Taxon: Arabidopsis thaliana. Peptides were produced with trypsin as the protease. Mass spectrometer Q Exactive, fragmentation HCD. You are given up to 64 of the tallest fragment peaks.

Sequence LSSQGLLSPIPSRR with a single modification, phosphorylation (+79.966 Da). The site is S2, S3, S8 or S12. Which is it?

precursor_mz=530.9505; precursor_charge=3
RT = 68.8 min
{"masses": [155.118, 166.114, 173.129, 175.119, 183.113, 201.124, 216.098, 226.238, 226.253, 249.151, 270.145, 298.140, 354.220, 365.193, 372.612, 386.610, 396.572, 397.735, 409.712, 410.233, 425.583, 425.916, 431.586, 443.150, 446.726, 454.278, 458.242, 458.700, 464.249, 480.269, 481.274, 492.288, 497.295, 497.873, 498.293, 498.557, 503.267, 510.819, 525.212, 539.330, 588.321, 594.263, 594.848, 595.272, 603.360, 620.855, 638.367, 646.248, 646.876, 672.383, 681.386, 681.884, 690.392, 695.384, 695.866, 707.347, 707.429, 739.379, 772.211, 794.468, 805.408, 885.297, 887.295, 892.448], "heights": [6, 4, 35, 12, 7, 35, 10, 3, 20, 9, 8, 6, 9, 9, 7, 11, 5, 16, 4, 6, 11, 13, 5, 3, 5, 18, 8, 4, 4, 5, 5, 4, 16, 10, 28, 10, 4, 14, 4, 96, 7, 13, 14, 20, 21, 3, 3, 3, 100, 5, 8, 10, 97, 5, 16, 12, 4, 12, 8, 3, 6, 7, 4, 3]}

Looking at y4^2+ at 298.140, y4 at 595.272 and y6 at 805.408, the match is with S12, not with S8. y10^2+ at 588.321, y4 at 595.272 and y6 at 805.408 can be matched with the modification on S12, but not with it on S3. b2 at 201.124, y4 at 595.272 and y12^2+ at 695.866: consistent with S12, not with S2. The modification is located at S12, i.e. LSSQGLLSPIPS(ph)RR.

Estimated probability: 99%
Marked peaks:
m/z 166.114: y2^2+
m/z 173.129: a2
m/z 175.119: y1
m/z 183.113: b2-18
m/z 201.124: b2
m/z 216.098: SQ internal
m/z 249.151: y4-98^2+
m/z 270.145: b3-18
m/z 298.140: y4^2+
m/z 354.220: y6-98^2+
m/z 397.735: y7-98^2+
m/z 446.726: y7^2+
m/z 454.278: y8-98^2+
m/z 497.295: y4-98
m/z 498.293: p-98^3+
m/z 503.267: y8^2+
m/z 510.819: y9-98^2+
m/z 539.330: y10-98^2+
m/z 588.321: y10^2+
m/z 595.272: y4
m/z 603.360: y11-98^2+
m/z 646.876: y12-98^2+
m/z 681.386: b7-18
m/z 690.392: y13-98^2+
m/z 695.866: y12^2+
m/z 707.429: y6-98
m/z 739.379: y13^2+
m/z 794.468: y7-98
m/z 805.408: y6
m/z 892.448: y7